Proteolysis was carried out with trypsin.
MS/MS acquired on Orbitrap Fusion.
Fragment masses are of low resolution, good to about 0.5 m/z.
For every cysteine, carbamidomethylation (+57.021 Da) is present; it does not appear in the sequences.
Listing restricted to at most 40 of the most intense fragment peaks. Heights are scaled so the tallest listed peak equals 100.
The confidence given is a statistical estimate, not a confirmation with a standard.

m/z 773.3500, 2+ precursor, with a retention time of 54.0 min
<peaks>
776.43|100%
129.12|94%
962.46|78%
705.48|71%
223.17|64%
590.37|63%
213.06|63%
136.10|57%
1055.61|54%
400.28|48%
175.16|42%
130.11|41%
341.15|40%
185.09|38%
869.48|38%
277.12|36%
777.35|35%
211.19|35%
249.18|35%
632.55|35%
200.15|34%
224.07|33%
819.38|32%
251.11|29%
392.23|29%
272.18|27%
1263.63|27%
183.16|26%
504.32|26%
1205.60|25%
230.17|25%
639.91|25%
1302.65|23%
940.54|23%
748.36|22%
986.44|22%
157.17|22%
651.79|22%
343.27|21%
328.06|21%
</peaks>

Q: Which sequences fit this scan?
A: GADPDQWADSTLNR
Probability correct: 99%

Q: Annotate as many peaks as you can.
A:
m/z 129.12: b2
m/z 157.17: y1-H2O
m/z 175.16: y1
m/z 272.18: y2-NH3
m/z 341.15: b4
m/z 590.37: y5
m/z 651.79: y11^2
m/z 705.48: y6
m/z 776.43: y7
m/z 777.35: y7 13C
m/z 962.46: y8
m/z 1205.60: y10
m/z 1302.65: y11

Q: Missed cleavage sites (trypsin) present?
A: Zero missed sites.